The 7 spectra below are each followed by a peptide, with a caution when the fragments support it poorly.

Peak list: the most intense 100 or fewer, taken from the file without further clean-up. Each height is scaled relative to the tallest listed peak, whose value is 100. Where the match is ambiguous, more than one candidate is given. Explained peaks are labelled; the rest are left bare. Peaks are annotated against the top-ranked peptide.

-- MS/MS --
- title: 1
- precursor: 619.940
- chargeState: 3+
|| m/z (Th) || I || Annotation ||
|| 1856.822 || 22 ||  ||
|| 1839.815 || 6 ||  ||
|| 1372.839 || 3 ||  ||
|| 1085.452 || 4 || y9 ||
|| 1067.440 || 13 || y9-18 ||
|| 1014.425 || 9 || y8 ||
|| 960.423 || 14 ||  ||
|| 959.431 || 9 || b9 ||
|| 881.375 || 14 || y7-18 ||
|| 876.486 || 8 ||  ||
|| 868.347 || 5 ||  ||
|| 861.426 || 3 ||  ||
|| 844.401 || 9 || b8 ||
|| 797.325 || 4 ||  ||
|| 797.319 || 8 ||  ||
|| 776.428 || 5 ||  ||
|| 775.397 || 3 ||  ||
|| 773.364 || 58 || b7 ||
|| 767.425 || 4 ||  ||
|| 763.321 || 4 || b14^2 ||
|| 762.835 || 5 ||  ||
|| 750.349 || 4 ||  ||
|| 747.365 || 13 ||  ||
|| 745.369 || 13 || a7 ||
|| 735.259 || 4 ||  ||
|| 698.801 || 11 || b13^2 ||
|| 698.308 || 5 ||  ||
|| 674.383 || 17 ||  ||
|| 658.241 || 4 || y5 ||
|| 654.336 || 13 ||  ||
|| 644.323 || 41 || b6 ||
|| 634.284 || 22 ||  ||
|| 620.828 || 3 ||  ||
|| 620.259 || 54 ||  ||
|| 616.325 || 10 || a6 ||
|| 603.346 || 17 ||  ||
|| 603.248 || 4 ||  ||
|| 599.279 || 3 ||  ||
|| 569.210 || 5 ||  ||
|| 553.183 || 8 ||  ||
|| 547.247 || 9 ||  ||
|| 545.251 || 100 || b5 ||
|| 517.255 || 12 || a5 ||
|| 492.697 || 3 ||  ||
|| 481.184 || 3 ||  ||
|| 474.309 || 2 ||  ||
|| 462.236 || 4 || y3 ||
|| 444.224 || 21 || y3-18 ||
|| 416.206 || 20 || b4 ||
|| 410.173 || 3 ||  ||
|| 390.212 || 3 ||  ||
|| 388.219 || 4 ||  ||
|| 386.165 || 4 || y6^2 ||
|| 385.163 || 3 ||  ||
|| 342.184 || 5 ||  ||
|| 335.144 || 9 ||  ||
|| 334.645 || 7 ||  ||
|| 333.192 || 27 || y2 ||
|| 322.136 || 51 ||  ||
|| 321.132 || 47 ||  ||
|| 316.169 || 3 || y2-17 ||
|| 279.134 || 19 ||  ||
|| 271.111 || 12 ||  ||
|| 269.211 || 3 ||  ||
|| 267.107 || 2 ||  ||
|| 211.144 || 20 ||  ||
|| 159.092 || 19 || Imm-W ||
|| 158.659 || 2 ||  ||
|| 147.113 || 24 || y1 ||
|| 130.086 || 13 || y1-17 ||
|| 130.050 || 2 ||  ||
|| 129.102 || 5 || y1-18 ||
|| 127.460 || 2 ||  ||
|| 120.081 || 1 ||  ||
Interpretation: RMGAEVEADQLGDEWK and an aluminium ion in place of three protons (+23.958 Da), position not fixed by the fragments
Match probability: 0.90

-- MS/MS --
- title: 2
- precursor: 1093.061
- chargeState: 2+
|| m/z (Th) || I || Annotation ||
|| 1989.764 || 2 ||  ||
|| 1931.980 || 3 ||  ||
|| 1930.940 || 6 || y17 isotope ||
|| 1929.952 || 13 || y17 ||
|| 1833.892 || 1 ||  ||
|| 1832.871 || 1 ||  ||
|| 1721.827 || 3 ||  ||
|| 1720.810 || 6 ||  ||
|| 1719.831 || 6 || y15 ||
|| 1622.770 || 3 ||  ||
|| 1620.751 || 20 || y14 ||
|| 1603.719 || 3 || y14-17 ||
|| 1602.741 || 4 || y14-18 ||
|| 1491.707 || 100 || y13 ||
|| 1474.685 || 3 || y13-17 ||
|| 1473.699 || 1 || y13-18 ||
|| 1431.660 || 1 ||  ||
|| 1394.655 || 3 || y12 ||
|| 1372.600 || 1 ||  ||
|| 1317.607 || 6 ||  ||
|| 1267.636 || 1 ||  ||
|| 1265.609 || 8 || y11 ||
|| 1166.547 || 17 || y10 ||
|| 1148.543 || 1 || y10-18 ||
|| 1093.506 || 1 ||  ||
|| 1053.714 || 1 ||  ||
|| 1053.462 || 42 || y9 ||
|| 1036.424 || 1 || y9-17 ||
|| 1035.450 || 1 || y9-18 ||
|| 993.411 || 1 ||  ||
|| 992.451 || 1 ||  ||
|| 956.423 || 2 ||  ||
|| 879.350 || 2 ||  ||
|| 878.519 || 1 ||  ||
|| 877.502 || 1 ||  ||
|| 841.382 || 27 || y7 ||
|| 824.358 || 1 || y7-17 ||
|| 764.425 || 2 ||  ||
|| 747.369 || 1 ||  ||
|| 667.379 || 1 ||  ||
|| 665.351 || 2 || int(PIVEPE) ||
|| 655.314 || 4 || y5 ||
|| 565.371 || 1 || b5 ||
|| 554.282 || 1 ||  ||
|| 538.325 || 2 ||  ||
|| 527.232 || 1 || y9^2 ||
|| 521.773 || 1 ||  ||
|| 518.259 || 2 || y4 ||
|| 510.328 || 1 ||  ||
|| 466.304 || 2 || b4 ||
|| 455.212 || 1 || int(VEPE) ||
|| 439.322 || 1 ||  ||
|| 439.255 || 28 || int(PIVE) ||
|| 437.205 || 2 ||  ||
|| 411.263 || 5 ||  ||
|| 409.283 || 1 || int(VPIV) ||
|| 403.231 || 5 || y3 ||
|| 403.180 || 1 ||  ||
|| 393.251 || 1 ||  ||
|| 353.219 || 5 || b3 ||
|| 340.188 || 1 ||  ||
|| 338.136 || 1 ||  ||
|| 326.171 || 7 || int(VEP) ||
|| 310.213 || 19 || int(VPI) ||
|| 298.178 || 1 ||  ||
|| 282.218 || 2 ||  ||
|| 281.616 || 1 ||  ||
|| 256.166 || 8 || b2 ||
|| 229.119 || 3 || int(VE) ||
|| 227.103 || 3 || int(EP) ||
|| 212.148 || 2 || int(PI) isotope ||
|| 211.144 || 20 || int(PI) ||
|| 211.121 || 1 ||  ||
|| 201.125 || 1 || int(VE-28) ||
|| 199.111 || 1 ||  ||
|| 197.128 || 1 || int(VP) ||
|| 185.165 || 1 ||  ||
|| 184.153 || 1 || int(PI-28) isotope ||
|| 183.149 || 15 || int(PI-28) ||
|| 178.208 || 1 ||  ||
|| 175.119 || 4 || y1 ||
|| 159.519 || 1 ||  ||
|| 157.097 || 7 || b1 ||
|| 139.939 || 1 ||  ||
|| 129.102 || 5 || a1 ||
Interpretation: [Carbamyl]-IVPIVEPEVLPDGEHDLDR
Match probability: 0.85

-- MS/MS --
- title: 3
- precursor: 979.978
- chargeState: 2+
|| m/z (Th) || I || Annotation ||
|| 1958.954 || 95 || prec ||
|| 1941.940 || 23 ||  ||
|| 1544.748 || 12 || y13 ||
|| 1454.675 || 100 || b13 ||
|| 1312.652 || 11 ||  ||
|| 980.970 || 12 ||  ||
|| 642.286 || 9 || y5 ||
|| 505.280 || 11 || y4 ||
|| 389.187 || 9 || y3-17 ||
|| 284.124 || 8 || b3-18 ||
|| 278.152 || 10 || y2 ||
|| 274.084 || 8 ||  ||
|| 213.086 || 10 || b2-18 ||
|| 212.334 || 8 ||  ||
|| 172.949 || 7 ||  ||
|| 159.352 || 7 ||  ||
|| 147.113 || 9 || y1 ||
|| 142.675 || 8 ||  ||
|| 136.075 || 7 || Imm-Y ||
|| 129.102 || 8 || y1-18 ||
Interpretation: ETALNNLEAYVVDVQMK with a sodium ion in place of a proton (+21.982 Da); the site is not settled
Match probability: 0.40

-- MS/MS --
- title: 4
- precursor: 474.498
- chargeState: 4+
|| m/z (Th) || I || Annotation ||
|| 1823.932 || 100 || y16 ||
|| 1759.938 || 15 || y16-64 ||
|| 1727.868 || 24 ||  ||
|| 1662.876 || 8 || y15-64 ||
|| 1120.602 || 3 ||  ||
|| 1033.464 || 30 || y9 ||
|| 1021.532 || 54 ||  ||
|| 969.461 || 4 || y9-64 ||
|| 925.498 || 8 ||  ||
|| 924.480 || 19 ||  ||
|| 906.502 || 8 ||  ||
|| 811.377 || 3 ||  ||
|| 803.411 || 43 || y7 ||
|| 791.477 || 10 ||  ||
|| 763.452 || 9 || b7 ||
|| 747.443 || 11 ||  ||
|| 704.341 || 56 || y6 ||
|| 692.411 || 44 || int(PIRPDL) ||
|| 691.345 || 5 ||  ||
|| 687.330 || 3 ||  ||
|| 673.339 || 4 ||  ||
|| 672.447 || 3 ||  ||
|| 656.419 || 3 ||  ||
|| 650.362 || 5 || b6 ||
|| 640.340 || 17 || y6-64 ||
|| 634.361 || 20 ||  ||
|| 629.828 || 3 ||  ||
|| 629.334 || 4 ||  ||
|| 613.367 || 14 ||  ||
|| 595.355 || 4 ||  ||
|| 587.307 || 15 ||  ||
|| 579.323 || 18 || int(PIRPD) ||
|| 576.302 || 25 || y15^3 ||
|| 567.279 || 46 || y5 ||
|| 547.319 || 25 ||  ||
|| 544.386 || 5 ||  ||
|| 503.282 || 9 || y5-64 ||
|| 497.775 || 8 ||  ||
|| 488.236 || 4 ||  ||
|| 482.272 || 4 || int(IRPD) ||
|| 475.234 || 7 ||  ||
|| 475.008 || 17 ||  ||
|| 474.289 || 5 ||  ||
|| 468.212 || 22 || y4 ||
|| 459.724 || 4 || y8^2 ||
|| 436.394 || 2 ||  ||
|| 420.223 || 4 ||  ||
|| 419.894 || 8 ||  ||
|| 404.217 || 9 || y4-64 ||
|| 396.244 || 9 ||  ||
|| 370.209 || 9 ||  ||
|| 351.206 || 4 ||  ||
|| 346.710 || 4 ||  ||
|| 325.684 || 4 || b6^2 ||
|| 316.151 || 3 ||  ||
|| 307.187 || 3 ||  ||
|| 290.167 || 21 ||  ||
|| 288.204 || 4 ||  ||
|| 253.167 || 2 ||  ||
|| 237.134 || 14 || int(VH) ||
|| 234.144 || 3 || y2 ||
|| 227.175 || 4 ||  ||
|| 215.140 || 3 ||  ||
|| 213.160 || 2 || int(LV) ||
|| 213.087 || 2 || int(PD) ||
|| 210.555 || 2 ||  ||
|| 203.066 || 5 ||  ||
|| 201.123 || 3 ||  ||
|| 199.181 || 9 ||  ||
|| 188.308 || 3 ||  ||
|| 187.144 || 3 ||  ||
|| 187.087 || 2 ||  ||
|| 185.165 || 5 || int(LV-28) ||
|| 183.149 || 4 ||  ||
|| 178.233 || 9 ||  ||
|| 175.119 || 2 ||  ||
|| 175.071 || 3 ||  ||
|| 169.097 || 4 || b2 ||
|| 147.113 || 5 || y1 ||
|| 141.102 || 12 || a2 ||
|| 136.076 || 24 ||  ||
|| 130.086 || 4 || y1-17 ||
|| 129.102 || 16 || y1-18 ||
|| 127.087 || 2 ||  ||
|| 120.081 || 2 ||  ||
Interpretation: APIRPDLVN[Deamidated]DVHVSM[Oxidation]SK
Match probability: 0.98

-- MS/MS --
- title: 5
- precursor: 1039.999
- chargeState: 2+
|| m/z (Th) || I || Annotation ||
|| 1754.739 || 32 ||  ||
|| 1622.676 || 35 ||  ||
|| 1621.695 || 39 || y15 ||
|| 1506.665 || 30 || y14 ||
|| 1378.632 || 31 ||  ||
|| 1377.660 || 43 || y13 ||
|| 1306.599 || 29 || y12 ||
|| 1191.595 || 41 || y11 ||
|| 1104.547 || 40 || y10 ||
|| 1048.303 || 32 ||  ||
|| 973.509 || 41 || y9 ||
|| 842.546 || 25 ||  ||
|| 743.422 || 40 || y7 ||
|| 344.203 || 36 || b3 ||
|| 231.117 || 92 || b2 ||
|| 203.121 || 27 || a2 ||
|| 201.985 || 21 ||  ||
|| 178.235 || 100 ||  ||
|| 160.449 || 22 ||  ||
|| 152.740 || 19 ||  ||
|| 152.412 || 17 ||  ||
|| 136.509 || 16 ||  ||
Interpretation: MVILDEADSMTEGAQQALR selected as M+1
Match probability: 0.99

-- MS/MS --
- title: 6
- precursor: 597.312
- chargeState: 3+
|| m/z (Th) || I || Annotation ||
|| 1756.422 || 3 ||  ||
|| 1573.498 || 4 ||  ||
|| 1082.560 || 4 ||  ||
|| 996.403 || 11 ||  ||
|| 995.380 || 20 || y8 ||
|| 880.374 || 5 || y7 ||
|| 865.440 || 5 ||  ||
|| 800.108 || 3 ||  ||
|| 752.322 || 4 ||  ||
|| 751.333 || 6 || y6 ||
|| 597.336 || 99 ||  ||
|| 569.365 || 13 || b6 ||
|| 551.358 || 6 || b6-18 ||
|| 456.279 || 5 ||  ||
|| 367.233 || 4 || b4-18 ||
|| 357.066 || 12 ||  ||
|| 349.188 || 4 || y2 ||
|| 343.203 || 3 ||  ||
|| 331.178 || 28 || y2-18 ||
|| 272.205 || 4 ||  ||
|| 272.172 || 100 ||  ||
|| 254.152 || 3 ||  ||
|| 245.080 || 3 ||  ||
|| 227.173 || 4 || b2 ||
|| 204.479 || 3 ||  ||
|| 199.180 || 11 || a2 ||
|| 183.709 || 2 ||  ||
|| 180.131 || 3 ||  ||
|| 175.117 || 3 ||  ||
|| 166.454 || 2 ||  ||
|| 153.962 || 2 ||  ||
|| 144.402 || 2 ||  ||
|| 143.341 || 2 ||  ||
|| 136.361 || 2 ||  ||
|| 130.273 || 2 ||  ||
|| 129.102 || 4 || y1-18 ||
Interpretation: ILGTLALIDEGETDW[Oxidation]K
Match probability: 0.40

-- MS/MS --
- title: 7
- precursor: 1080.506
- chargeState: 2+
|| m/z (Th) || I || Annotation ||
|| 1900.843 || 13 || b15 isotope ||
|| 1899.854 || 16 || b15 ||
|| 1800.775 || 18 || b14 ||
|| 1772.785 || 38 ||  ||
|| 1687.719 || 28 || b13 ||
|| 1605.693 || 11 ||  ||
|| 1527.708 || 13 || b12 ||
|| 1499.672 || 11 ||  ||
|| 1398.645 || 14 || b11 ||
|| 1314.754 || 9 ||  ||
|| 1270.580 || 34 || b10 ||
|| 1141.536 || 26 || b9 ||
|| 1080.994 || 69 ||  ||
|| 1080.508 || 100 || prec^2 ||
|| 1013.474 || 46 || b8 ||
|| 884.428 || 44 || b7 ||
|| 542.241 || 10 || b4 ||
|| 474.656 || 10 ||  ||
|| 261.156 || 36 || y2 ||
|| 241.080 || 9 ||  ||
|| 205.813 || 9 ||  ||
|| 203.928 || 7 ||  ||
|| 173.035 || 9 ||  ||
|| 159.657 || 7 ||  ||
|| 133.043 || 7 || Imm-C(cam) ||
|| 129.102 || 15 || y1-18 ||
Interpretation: C[Pyro-carbamidomethyl]RLEQTLEQEQEC[Carbamidomethyl]LVNK
Match probability: 0.70

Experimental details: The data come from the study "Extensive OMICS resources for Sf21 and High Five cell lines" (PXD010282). The study's record names Spodoptera frugiperda and Trichoplusia ni. Proteolysis: trypsin. Multiply charged fragments may be listed at their singly charged m/z, since the data were charge-deconvoluted.